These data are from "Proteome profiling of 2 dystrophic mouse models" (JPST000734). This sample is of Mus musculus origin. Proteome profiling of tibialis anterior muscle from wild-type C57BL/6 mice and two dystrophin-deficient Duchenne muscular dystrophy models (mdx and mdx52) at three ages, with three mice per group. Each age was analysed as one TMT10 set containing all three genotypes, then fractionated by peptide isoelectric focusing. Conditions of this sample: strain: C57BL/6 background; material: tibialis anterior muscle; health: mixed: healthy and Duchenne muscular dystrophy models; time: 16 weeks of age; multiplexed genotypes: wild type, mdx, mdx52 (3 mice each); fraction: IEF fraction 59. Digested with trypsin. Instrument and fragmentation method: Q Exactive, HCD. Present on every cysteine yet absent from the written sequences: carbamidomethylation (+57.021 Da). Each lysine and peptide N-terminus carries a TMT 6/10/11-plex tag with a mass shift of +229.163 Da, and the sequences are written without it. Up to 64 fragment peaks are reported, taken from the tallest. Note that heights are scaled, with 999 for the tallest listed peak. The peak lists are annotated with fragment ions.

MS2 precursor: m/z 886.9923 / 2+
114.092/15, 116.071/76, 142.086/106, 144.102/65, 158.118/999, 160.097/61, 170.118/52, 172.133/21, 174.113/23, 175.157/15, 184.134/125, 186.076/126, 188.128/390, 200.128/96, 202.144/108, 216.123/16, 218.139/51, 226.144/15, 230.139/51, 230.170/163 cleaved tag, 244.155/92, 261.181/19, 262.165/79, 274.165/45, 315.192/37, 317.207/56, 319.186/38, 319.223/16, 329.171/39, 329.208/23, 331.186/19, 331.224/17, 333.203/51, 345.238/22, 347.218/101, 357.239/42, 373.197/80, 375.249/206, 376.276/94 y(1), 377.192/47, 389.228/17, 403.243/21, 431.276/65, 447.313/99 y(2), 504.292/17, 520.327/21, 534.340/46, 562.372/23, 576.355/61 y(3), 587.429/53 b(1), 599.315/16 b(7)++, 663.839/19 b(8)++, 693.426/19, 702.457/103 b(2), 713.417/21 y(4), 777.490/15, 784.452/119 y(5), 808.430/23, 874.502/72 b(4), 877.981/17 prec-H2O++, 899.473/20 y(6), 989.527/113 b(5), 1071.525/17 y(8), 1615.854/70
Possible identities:
* KDGDDAHEAK (99%)
Elemental formula: C67[13C]12H128N17[15N]3O25
Precursor error: +1.5 ppm
Intensity explained: 21%
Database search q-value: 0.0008
Measured neutral mass: 1771.970 Da
Stretches of unproven order: G3-D4